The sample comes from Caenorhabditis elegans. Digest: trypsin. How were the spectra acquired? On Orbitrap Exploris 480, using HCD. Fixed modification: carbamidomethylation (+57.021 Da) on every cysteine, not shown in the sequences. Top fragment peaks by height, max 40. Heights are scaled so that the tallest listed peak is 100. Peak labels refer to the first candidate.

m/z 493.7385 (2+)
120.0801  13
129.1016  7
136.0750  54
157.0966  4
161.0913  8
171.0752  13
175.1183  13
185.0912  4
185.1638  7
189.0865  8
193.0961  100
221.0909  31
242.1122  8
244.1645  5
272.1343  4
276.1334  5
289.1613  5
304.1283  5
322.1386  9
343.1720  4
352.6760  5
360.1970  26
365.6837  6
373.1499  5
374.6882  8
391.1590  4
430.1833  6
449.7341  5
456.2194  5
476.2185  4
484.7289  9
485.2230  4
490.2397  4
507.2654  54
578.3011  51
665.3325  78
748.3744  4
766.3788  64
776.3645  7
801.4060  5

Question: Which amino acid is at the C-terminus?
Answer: R (arginine).

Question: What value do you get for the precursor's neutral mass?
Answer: It is 985.462 Da, since (m/z − 1.00728) × 2 gives that value.

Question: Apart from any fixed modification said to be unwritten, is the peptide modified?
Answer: No, none to report.

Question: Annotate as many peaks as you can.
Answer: {"175.1183": "y1 +R", "289.1613": "y2 +N", "360.1970": "y3 +A", "507.2654": "y4 +F", "578.3011": "y5 +A", "665.3325": "y6 +S", "766.3788": "y7 +T", "221.0909": "b2 +GY", "322.1386": "b3 +T", "272.1343": "y2-NH3", "343.1720": "y3-NH3", "490.2397": "y4-NH3", "748.3744": "y7-H2O", "374.6882": "y7-H2O++", "456.2194": "y8-H2O++", "304.1283": "b3-H2O", "391.1590": "b4-H2O", "193.0961": "a2", "484.7289": "precursor-H2O++", "485.2230": "precursor-NH3++", "161.0913": "TS-CO internal", "171.0752": "TS-H2O internal", "189.0865": "TS internal", "120.0801": "imm F", "136.0750": "imm Y"}

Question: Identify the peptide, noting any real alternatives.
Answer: GYTSAFANR
ID confidence: firm, 99%